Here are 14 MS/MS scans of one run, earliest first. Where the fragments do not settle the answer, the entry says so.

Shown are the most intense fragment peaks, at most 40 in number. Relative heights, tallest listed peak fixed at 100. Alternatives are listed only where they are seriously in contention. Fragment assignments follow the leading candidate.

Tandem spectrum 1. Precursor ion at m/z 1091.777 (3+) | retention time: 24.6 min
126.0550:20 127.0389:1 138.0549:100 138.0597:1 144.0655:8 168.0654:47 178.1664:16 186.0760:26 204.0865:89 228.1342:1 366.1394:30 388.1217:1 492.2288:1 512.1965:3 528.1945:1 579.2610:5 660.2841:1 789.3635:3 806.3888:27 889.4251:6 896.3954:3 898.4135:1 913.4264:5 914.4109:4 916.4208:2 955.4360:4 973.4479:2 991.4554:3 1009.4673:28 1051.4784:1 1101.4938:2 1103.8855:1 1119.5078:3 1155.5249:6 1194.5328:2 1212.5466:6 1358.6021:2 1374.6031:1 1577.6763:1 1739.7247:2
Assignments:
492.2288: y4
579.2610: y5
228.1342: b2
660.2841: b6
138.0549: HexNAc fragment
144.0655: HexNAc fragment
168.0654: HexNAc-2H2O
186.0760: HexNAc-H2O
204.0865: HexNAc
366.1394: HexHexNAc
512.1965: HexHexNAcFuc
528.1945: Hex2HexNAc
806.3888: Y0
1009.4673: Y1
1155.5249: Y1+Fuc
1212.5466: Y2
1358.6021: Y2+Fuc
1374.6031: Y3
ID: NISSEEK with an N-glycan of about 2467 Da, composition not settled, probable, 90%

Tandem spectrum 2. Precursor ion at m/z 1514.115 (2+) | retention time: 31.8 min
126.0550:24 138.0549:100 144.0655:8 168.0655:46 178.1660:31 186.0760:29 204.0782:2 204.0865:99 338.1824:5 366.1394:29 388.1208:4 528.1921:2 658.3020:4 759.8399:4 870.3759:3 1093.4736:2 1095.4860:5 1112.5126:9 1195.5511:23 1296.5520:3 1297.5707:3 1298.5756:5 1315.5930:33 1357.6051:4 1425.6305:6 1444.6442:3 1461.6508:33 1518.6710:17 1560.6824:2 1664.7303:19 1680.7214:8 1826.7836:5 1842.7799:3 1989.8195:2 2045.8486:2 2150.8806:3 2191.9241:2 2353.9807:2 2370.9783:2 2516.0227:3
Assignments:
338.1824: y2
870.3759: y7
138.0549: HexNAc fragment
144.0655: HexNAc fragment
168.0655: HexNAc-2H2O
186.0760: HexNAc-H2O
204.0865: HexNAc
366.1394: HexHexNAc
528.1921: Hex2HexNAc
658.3020: Y1^2
759.8399: Y2^2
1112.5126: Y0
1315.5930: Y1
1461.6508: Y1+Fuc
1518.6710: Y2
1664.7303: Y2+Fuc
1680.7214: Y3
1842.7799: Y4
ID: KNASNMEYR, glycosylated (about 1915 Da of glycan, composition uncertain), probable, 90%

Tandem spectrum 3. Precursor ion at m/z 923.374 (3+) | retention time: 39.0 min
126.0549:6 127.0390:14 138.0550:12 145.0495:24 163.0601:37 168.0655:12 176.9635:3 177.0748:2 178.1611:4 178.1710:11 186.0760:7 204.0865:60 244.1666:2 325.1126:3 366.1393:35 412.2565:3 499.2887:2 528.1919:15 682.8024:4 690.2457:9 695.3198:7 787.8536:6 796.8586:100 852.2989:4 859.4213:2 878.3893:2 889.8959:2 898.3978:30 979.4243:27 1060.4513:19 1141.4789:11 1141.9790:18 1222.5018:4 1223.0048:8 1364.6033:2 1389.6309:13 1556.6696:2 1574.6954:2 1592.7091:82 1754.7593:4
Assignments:
244.1666: y2
412.2565: y4
499.2887: y5
138.0550: HexNAc fragment
168.0655: HexNAc-2H2O
186.0760: HexNAc-H2O
204.0865: HexNAc
366.1393: HexHexNAc
528.1919: Hex2HexNAc
695.3198: Y0^2
796.8586: Y1^2
898.3978: Y2^2
979.4243: Y3^2
1060.4513: Y4^2
1141.4789: Y5^2
1389.6309: Y0
1592.7091: Y1
1141.9790: Y5^2 M+1
ID: VETGEN[Glycan:HexNAc2Hex6]C[Carbamidomethyl]TSPAPK, probable, 90%
Chemical formula: C108H178N18O63S | Calculated monoisotopic mass: 2767.0999 Da | Protein: Inositol 1,4,5-trisphosphate-gated calcium channel ITPR1 (Itpr1, P11881) | Protein positions: 2498-2510 | Residues whose order the peaks leave open: V1-T8, P10-A11, P12-K13

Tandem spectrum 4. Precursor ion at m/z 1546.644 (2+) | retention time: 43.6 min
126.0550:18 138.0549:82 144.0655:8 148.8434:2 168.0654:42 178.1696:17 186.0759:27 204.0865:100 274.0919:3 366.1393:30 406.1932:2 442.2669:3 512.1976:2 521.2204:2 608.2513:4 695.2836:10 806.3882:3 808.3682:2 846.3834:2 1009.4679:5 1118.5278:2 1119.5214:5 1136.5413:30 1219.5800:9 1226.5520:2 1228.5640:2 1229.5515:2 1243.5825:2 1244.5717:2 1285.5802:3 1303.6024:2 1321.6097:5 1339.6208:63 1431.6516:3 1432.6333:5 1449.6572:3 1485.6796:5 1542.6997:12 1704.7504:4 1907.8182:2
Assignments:
406.1932: y4
521.2204: y5
608.2513: y6
695.2836: y7
808.3682: y8
442.2669: b4
846.3834: b8
138.0549: HexNAc fragment
144.0655: HexNAc fragment
168.0654: HexNAc-2H2O
186.0759: HexNAc-H2O
204.0865: HexNAc
366.1393: HexHexNAc
512.1976: HexHexNAcFuc
1136.5413: Y0
1339.6208: Y1
1485.6796: Y1+Fuc
1542.6997: Y2
1704.7504: Y3
ID: ITNISSDDSGK carrying about 1956 Da of N-glycan of unsettled composition, probable, 90%

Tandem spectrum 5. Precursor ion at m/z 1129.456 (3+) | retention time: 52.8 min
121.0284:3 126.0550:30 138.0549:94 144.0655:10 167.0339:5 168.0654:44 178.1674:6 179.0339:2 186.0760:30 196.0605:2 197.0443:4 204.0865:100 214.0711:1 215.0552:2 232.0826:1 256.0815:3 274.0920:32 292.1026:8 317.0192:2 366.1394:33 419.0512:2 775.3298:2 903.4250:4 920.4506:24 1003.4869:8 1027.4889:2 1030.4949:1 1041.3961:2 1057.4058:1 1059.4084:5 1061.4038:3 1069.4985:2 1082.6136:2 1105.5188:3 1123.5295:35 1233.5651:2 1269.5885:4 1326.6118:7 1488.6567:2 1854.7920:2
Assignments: no assignments
ID: unknown

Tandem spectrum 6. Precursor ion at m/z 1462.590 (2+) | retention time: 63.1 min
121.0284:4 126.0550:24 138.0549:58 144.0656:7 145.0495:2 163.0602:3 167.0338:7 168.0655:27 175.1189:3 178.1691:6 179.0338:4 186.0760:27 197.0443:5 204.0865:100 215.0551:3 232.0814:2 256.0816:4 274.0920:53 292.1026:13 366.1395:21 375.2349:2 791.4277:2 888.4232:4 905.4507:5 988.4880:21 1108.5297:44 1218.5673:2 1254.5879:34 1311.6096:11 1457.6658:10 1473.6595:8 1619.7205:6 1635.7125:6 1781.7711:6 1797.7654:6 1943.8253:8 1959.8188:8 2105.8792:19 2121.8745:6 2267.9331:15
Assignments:
175.1189: y1
375.2349: y3
138.0549: HexNAc fragment
144.0656: HexNAc fragment
168.0655: HexNAc-2H2O
186.0760: HexNAc-H2O
204.0865: HexNAc
274.0920: NeuAc-H2O
292.1026: NeuAc
366.1395: HexHexNAc
905.4507: Y0
1108.5297: Y1
1254.5879: Y1+Fuc
1311.6096: Y2
1457.6658: Y2+Fuc
1473.6595: Y3
1635.7125: Y4
1797.7654: Y5
ID: AMDN[Glycan:HexNAc3Hex6Fuc1NeuAc1]VTVR, probable, 90%
Chemical formula: C113H190N16O70S | Calculated monoisotopic mass: 2923.1520 Da | Residues whose order the peaks leave open: A1-V5, T6-V7

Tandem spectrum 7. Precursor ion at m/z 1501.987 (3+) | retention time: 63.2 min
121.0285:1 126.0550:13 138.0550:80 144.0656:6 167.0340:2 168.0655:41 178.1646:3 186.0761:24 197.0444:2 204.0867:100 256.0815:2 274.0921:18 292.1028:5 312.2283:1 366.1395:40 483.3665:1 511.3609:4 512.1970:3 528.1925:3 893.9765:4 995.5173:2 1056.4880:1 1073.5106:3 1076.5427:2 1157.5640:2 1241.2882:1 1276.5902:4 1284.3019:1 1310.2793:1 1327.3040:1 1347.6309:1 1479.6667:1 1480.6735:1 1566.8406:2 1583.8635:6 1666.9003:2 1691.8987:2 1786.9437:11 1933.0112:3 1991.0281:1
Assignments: no assignments
ID: no reliable match

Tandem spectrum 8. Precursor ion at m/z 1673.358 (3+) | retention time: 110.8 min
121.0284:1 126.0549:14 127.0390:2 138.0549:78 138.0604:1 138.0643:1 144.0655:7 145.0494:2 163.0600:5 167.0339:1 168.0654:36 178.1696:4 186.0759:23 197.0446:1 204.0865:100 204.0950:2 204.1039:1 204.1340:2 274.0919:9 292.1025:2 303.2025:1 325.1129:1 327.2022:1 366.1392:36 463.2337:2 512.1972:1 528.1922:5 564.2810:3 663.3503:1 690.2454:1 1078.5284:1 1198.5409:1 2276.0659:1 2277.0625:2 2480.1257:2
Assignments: no assignments
ID: not identified

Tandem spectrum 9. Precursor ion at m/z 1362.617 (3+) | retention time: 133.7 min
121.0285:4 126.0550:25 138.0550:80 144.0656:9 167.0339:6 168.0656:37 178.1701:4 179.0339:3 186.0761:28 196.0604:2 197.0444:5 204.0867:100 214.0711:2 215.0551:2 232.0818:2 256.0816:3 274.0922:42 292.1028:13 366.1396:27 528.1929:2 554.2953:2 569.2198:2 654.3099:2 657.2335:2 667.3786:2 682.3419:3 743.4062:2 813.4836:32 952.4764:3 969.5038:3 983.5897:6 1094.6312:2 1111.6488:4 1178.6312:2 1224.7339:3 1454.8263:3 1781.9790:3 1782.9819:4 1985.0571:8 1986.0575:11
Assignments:
813.4836: y9
983.5897: y11
1111.6488: y12
1224.7339: y13
1454.8263: y15
969.5038: b9
1094.6312: y12-NH3
654.3099: b6-NH3
952.4764: b9-NH3
138.0550: HexNAc fragment
144.0656: HexNAc fragment
168.0656: HexNAc-2H2O
186.0761: HexNAc-H2O
204.0867: HexNAc
274.0922: NeuAc-H2O
292.1028: NeuAc
366.1396: HexHexNAc
528.1929: Hex2HexNAc
657.2335: HexHexNAcNeuAc
1781.9790: Y0
1985.0571: Y1
1782.9819: Y0 M+1
1986.0575: Y1 M+1
ID: NNVTEIQGIPGAASGLIK plus an N-glycan near 2304 Da; its composition is open, probable, 90%

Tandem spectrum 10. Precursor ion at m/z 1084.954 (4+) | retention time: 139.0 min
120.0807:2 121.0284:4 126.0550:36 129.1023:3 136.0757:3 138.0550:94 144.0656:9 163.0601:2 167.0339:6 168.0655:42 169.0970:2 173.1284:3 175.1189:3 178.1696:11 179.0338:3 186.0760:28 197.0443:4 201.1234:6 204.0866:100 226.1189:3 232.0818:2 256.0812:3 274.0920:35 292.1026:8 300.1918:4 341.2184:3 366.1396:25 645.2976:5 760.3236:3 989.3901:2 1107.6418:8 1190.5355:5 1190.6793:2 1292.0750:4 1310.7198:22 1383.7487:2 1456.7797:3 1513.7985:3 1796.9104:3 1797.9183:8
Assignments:
175.1189: y1
645.2976: y5
760.3236: y6
989.3901: y8
138.0550: HexNAc fragment
144.0656: HexNAc fragment
168.0655: HexNAc-2H2O
186.0760: HexNAc-H2O
204.0866: HexNAc
274.0920: NeuAc-H2O
292.1026: NeuAc
366.1396: HexHexNAc
1190.5355: Y0^2
1292.0750: Y1^2
120.0807: immonium F
136.0757: immonium Y
ID: FKLDWLGN[Glycan:HexNAc5Hex4NeuAc1]C[Carbamidomethyl]SGLNDDSYGYR with an M+2 precursor, probable, 90%
Chemical formula: C180H272N34O87S | Calculated monoisotopic mass: 4333.7626 Da | Protein: Sodium/potassium-transporting ATPase subunit beta-1 (Atp1b1, P14094) | Protein positions: 151-170 | Residues whose order the peaks leave open: F1-L12, N13-D14, S16-Y19

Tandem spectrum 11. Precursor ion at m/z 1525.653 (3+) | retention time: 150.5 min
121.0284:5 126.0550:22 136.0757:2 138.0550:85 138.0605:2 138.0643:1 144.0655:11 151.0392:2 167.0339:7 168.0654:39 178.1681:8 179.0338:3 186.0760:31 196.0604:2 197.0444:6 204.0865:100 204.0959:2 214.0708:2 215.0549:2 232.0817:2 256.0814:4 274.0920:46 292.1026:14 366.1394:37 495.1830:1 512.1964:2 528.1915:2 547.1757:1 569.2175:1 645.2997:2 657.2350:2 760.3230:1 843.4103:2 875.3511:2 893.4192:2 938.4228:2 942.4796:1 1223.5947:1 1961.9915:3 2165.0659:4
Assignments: no assignments
ID: no peptide assigned

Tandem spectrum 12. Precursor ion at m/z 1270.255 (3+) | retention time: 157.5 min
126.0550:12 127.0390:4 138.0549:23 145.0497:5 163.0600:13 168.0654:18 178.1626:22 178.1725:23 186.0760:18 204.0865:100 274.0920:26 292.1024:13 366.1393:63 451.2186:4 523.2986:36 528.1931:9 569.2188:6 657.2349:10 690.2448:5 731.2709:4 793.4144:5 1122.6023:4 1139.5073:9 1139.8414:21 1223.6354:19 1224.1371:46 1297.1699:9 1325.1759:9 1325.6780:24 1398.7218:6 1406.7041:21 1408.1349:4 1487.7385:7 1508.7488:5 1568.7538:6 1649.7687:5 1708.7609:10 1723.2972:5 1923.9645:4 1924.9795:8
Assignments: no assignments
ID: unidentified

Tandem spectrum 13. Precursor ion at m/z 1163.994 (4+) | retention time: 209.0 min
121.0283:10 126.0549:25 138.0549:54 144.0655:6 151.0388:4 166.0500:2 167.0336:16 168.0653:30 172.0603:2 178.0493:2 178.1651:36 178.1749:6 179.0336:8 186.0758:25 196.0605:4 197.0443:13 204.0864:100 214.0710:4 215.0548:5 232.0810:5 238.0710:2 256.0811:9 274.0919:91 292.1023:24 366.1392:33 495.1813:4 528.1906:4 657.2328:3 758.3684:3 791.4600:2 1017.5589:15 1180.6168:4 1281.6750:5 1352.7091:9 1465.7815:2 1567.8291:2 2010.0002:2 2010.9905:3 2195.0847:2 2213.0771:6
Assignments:
791.4600: y7
1017.5589: y9
1180.6168: y10
1281.6750: y11
1352.7091: y12
1465.7815: y13
138.0549: HexNAc fragment
144.0655: HexNAc fragment
168.0653: HexNAc-2H2O
186.0758: HexNAc-H2O
204.0864: HexNAc
274.0919: NeuAc-H2O
292.1023: NeuAc
366.1392: HexHexNAc
528.1906: Hex2HexNAc
657.2328: HexHexNAcNeuAc
2010.0002: Y0
2213.0771: Y1
2010.9905: Y0 M+1
ID: EENATIATYPEFGVLDLK carrying about 2642 Da of N-glycan of unsettled composition, taking the precursor as the M+1 isotope peak, probable, 90%

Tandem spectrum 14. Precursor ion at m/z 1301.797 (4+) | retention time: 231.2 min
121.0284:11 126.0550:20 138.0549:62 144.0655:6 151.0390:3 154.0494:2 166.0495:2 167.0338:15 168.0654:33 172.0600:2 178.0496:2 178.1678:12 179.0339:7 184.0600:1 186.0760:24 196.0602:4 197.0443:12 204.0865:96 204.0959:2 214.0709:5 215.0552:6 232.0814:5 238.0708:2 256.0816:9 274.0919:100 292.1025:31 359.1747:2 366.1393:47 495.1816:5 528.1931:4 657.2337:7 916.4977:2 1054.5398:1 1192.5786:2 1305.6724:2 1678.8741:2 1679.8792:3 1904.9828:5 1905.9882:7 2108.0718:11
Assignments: no assignments
ID: none found

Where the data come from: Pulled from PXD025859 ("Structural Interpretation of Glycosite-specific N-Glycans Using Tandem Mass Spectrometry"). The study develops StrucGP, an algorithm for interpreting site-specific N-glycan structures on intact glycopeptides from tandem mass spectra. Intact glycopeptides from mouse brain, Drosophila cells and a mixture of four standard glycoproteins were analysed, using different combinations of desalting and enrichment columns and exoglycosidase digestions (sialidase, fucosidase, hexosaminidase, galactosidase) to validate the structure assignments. Conditions of this sample: organism: Mus musculus; material: brain; treatment: untreated; extract: C18 desalting, MAX then HILIC glycopeptide enrichment. The proteins had been digested by trypsin. Setup: Orbitrap Fusion Lumos, HCD.